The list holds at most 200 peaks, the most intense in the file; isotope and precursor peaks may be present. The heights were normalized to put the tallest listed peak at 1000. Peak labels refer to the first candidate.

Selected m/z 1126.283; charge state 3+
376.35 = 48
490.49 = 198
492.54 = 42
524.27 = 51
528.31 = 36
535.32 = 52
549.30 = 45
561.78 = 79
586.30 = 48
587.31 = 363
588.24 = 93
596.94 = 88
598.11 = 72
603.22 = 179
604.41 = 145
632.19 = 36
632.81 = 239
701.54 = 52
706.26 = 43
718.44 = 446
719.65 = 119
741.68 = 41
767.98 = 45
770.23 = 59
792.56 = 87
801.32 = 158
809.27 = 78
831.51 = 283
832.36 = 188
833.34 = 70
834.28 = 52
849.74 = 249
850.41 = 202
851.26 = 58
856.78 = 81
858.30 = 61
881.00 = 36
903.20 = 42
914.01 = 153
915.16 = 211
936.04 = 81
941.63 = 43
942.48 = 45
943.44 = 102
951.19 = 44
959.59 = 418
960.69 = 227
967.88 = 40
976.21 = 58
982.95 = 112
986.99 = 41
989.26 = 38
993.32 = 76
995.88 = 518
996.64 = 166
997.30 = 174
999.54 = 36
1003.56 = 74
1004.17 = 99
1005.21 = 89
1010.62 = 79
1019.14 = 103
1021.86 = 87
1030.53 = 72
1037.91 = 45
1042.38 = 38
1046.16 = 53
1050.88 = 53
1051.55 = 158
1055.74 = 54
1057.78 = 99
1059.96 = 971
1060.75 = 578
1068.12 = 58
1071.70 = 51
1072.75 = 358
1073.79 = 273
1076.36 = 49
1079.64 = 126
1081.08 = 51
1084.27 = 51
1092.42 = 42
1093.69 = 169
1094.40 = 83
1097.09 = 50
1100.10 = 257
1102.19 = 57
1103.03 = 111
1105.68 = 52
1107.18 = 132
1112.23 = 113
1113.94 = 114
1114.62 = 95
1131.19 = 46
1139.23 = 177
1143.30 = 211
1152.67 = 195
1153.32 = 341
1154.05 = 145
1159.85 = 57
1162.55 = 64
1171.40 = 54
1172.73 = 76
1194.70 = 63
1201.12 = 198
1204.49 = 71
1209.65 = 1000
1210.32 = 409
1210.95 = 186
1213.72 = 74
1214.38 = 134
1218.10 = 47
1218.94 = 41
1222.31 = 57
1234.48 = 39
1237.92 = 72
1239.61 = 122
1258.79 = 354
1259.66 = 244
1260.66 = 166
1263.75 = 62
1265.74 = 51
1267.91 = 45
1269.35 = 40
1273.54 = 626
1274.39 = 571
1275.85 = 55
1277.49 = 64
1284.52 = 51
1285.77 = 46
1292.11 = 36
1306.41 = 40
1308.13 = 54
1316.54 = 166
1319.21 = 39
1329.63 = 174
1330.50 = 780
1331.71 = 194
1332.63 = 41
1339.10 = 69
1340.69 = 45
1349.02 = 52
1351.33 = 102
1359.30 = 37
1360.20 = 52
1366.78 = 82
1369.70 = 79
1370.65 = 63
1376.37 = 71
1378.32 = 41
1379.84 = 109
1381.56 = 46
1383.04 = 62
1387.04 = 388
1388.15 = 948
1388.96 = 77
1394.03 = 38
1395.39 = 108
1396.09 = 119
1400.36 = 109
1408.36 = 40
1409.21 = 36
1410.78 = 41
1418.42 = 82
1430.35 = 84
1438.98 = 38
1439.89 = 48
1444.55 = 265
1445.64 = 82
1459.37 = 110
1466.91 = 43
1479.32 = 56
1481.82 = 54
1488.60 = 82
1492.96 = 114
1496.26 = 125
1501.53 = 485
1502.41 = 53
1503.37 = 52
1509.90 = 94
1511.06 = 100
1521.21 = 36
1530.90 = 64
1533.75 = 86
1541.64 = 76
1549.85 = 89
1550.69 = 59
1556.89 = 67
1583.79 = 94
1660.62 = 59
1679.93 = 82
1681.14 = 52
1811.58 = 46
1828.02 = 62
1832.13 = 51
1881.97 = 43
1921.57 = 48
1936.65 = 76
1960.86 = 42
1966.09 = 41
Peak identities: 376.35 y1 | 587.31 b1 | 588.24 b1 M+1 | 596.94 b7++ | 718.44 y4 | 831.51 y5 | 832.36 y5 M+1 | 849.74 b12++ | 914.01 b13++ | 959.59 y6 | 960.69 y6 M+1 | 995.88 b14++ | 1057.78 y15++ | 1059.96 b15++ | 1072.75 y7 | 1073.79 y7 M+1 | 1153.32 b16++ | 1209.65 b17++ | 1258.79 y8 | 1259.66 y8 M+1 | 1263.75 b8 | 1273.54 b18++ | 1330.50 b19++ | 1388.15 b20++ | 1410.78 b9 | 1444.55 b21++ | 1481.82 b10 | 1501.53 b22++ | 1679.93 y11
Proposed peptide: (+229.16)-K(+229.16)PGPPWAAFATDEYQ(+0.98)WLQIDLNK(+229.16) [very low]; (+229.16)-K(+229.16)PGPPWAAFATDEYQWLQIDLNK(+229.16) selected as M+1 [very low]
Deamidation and a 13C precursor both add about 1 Da.
Precursor neutral mass: 3375.827 Da

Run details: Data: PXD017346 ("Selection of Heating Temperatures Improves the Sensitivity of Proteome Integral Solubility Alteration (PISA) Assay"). The sample comes from Homo sapiens. The study evaluates how the choice of heating temperatures affects the sensitivity of the proteome integral solubility alteration (PISA) thermal shift assay. Human cell line lysate was treated with a ligand (here 10 mM NAD) or control, heated at selected temperatures (52 and 54 °C), and the soluble fractions were compared by TMT-based quantitative proteomics. Sample details: material: cell line lysate. Peptides were produced with trypsin as the protease. Acquisition: CID on Orbitrap Fusion. MS2 resolution: low (0.5 m/z tolerance).